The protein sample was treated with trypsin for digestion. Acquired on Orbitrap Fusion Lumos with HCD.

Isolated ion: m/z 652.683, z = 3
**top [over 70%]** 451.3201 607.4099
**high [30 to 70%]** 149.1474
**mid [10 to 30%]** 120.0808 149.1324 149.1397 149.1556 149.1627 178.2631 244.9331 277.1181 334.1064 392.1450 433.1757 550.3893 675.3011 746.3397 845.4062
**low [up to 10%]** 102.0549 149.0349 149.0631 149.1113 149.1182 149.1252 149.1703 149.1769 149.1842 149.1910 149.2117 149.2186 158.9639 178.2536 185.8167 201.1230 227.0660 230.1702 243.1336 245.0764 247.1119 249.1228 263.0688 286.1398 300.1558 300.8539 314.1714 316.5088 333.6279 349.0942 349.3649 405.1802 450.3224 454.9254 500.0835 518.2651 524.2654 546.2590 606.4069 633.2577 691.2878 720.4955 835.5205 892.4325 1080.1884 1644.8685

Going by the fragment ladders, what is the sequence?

With m/z 652.683 and charge 3+, the precursor has a neutral mass of 1955.027 Da.

y ladder from the C-terminus, baseline water + proton = 19.018:
y1 451.3201: +432.3023 = K(+304.21)
y2 550.3893: +99.0692 = V
y3 607.4099: +57.0206 = G
y4 720.4955: +113.0856 = L/I
y5 835.5205: +115.0250 = D
How far from the last y ion to MH+? 1120.51 = a stretch that the mass alone does not identify

b ladder as read from the N-terminus, with a proton (1.007) as the base:
b? 334.1064: +333.0991 = tentatively M(+15.99) + W, order unknown
b? 433.1757: +99.0693 = V
b? 546.2590: +113.0833 = L/I
b? 675.3011: +129.0421 = E
b? 746.3397: +71.0386 = A
b? 845.4062: +99.0665 = V

b 845.4062 plus y 835.5205 differs from the neutral mass plus two protons by 276.12 = tentatively E + F, order unknown

Reading, N- to C-terminus: [333.0991]VLEAV[276.12]DLGVK[TMTpro] (unresolved stretches are given as masses). L is written for L/I.

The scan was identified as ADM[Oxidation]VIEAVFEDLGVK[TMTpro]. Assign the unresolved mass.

333.0991 Da is ADM[Oxidation], whose residues add up to 333.099.
276.12 Da is FE, whose residues add up to 276.111.
Peptide mass: 1955.025 Da (calculated).

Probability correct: 0.99
Labelled peaks:
| m/z | ion |
|---|---|
| 451.32 | y1 +K[TMTpro] |
| 550.39 | y2 +V |
| 607.41 | y3 +G |
| 720.50 | y4 +L |
| 835.52 | y5 +D |
| 334.11 | b3 +ADM[Oxidation] |
| 433.18 | b4 +V |
| 546.26 | b5 +I |
| 675.30 | b6 +E |
| 746.34 | b7 +A |
| 845.41 | b8 +V |
| 405.18 | a4 |
| 518.27 | a5 |
| 227.07 | int(ED-H2O) |
| 243.13 | int(IE) |
| 245.08 | int(ED) |
| 247.11 | int(M[Oxidation]V) |
| 249.12 | int(FE-CO) |
| 263.07 | int(DM[Oxidation]) |
| 277.12 | int(FE) |
| 286.14 | int(DLG) |
| 300.16 | int(EAV) |
| 314.17 | int(IEA) |
| 392.15 | int(FED) |
| 102.05 | immonium E |
| 120.08 | immonium F |